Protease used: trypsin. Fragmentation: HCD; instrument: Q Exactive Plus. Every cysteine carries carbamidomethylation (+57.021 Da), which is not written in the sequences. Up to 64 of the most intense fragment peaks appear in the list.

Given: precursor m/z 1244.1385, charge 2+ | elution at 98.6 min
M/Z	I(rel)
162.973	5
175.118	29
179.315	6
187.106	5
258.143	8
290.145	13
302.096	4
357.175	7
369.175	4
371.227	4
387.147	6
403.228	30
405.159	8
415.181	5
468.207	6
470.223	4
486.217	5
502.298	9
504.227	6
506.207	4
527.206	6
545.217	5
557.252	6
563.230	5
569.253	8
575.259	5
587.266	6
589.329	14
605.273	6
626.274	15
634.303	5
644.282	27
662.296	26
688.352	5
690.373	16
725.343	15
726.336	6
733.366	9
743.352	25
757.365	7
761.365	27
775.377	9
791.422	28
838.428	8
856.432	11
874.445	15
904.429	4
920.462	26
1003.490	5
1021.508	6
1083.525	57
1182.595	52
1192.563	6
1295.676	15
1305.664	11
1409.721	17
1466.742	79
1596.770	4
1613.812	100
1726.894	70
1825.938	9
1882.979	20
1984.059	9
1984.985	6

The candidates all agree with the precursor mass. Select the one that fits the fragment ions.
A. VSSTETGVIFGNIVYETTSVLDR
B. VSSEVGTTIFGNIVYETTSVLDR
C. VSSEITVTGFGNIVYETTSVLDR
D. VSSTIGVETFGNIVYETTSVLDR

A: VSSTETGVIFGNIVYETTSVLDR. Ion matches (b and y): 24 for A, 21 for B, 19 for C and 19 for D.

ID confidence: almost certain
Fragment assignments: y1 = 175.118 | b2 = 187.106 | int(TGV) = 258.143 | y2 = 290.145 | b4-H2O = 357.175 | int(TGVI) = 371.227 | y3 = 403.228 | int(SSTE) = 405.159 | b5-H2O = 486.217 | y4 = 502.298 | b5 = 504.227 | b6-H2O = 587.266 | y5 = 589.329 | b6 = 605.273 | a7 = 634.303 | b7-H2O = 644.282 | b7 = 662.296 | y6 = 690.373 | a8 = 733.366 | b8-H2O = 743.352 | b8 = 761.365 | y7 = 791.422 | b9-H2O = 856.432 | b9 = 874.445 | y8 = 920.462 | b10 = 1021.508 | y9 = 1083.525 | y10 = 1182.595 | y11 = 1295.676 | b13 = 1305.664 | y12 = 1409.721 | y13 = 1466.742 | y14-NH3 = 1596.770 | y14 = 1613.812 | y15 = 1726.894 | y17 = 1882.979